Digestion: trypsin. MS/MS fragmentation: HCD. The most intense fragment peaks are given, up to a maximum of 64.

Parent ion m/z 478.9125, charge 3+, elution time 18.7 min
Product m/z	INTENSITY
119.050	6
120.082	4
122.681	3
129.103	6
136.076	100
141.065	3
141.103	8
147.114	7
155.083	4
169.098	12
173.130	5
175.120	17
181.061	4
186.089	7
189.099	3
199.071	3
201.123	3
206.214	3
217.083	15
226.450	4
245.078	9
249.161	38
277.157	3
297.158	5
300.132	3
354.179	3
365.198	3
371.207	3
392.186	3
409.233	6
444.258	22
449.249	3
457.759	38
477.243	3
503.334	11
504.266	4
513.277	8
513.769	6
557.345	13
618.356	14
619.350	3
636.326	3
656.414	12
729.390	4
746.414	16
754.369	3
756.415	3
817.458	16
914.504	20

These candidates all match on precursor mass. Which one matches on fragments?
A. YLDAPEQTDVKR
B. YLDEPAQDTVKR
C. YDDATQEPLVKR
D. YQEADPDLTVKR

YLDEPAQDTVKR, option B. Looking at matched b and y ions, we get 6 for A, 11 for B, 2 for C and 3 for D.

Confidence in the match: 99%
Ion assignments:
136.08  immonium Y
141.10  internal-PA-CO
169.10  internal-PA
173.13  internal-TV-CO
175.12  y1
199.07  internal-DT-H2O
201.12  internal-TV
217.08  internal-DT
245.08  internal-DE
249.16  a2
277.16  b2
297.16  internal-PAQ
365.20  y6-NH3++
392.19  b3
409.23  y7++
449.25  y8-NH3++
457.76  y8++
503.33  y4
513.28  y9-H2O++
513.77  y9-NH3++
618.36  y5
636.33  y11++
729.39  y6-NH3
746.41  y6
817.46  y7
914.50  y8